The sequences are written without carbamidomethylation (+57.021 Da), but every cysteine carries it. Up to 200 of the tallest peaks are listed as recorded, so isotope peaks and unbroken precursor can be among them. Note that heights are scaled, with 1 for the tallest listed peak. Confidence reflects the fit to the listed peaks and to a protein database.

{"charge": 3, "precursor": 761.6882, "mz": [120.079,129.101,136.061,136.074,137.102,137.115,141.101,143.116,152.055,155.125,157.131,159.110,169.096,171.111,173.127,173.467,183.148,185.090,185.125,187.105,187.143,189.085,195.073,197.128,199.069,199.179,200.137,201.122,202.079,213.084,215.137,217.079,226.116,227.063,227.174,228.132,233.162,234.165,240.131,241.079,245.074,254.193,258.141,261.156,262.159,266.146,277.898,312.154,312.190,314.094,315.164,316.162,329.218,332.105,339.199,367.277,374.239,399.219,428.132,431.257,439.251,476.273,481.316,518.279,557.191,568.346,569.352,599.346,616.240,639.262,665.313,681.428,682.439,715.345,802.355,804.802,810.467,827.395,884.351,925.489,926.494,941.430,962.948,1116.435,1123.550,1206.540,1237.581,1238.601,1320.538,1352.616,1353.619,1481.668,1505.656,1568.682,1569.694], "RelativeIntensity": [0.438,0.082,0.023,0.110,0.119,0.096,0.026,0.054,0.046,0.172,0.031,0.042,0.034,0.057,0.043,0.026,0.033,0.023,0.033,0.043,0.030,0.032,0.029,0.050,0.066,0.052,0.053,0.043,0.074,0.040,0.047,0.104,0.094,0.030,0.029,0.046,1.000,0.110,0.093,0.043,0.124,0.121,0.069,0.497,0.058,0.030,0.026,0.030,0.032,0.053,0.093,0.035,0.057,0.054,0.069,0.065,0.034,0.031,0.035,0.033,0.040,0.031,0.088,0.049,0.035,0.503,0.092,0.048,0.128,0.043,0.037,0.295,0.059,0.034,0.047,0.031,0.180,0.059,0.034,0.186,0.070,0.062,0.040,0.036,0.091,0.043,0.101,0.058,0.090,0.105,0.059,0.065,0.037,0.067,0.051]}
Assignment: FIIGSVSEDNS[+79.9663]EDEISNLVK[+8.0142] (prob. 0.95)
Mods: phosphorylation on S11 and a heavy SILAC label on K20; Molecular formula: C88[13C]6H152N21[15N]2O40P; Theoretical neutral mass: 2282.0447 Da; Error: -0.8 ppm; Bonds covered: 11 of 19; Precursor neutral mass: 2282.043 Da; Stretches of unproven order: F1-I2, S5-E12
What each peak is: 120.079 [imm. F] | 137.115 [y(1)-H2O] | 143.116 [int. IG-CO] | 155.125 [y(1)] | 159.110 [int. SV-CO] | 169.096 [int. SV-H2O] | 171.111 [int. IG] | 173.127 [int. IS-CO] | 187.105 [int. SV] | 189.085 [int. SE-CO] | 199.069 [int. SE-H2O] | 199.179 [int. II-CO] | 200.137 [int. NL-CO] | 201.122 [int. IS] | 202.079 [int. SN] | 217.079 [int. SE] | 227.063 [int. ED-H2O] | 227.174 [int. II] | 228.132 [int. NL] | 233.162 [a(2)] | 234.165 [a(2) iso1] | 240.131 [int. IGS-H2O] | 245.074 [int. ED] | 254.193 [y(2)] | 258.141 [int. IGS] | 261.156 [b(2)] | 262.159 [b(2) iso1] | 314.094 [int. SED-H2O] | 315.164 [int. ISN] | 316.162 [int. ISN iso1] | 332.105 [int. SED] | 367.277 [y(3)] | 374.239 [b(3)] | 431.257 [b(4)] | 481.316 [y(4)] | 568.346 [y(5)] | 569.352 [y(5) iso1] | 599.346 [b(6)-H2O] | 681.428 [y(6)] | 682.439 [y(6) iso1] | 810.467 [y(7)] | 925.489 [y(8)] | 926.494 [y(8) iso1] | 962.948 [y(18)-H3PO4^2] | 1123.550 [y(10)-H3PO4] | 1237.581 [y(11)-H3PO4] | 1238.601 [y(11)-H3PO4 iso1] | 1352.616 [y(12)-H3PO4] | 1353.619 [y(12)-H3PO4 iso1] | 1481.668 [y(13)-H3PO4] | 1568.682 [y(14)-H3PO4] | 1569.694 [y(14)-H3PO4 iso1]

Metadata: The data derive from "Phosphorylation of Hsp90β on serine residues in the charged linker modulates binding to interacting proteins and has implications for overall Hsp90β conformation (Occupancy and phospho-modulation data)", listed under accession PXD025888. The sample was taken from Homo sapiens. The mass spectrometer was Orbitrap Fusion.